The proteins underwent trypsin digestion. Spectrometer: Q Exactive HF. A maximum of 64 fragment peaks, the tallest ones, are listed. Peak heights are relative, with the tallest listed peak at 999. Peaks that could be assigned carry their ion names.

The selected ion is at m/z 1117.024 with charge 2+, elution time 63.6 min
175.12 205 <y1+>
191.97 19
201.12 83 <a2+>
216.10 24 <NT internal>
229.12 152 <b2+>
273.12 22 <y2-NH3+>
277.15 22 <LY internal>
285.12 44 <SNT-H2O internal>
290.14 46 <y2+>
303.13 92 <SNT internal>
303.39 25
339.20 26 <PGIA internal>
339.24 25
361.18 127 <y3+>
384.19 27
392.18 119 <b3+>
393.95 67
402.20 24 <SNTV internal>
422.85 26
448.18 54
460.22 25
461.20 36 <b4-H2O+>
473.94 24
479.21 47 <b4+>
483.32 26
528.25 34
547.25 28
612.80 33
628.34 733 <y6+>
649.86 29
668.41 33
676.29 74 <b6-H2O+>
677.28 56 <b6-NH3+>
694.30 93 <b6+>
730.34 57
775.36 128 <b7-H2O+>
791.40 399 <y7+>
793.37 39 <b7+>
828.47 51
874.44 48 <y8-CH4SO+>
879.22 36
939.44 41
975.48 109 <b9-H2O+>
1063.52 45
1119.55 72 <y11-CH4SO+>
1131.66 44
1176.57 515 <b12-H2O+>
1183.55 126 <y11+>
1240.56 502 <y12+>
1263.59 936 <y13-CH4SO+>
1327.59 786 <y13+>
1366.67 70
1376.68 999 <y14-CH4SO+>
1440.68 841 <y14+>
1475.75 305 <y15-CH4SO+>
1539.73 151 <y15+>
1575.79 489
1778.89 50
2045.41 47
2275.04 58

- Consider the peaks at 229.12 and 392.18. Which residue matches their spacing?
  For a gap of 163.06, the match is tyrosine (Y), with residue mass 163.06.

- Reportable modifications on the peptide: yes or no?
  Yes, the peptide has oxidation on M14.

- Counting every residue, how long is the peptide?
  It contains 21 residues.

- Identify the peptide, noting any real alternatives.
  DLYSNTVLSGGSTM[Oxidation]YPGIADR
Probability: 0.99

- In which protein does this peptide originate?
  Actin-1 (P53470), residues 293 to 313; number of other genes with the same peptide: 1.